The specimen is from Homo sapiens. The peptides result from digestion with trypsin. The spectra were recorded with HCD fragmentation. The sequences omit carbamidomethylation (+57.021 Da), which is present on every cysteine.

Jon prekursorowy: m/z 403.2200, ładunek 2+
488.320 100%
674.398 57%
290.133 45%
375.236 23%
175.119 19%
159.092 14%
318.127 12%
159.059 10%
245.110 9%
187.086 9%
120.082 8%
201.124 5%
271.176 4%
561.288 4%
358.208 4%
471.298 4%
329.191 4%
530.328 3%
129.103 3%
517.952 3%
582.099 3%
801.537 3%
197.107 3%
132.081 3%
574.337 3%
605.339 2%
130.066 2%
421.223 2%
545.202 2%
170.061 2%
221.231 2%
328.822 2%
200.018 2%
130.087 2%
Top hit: MWLSLR, 90%
Mods: none; Theoretical neutral mass: 804.4316 Da; Cleavages seen: 4 of 5; Source protein: Protein PHTF2 (PHTF2, Q8N3S3); Species: Homo sapiens; Observed mass: 804.425 Da
Matched peaks: y1 +R at 175.119 | y3 +SL at 375.236 | y4 +L at 488.320 | y5 +W at 674.398 | b2 +MW at 318.127 | y2-NH3 at 271.176 | y3-NH3 at 358.208 | y4-NH3 at 471.298 | y5-NH3++ at 329.191 | a2 at 290.133 | int(LS) at 201.124 | immonium W at 159.092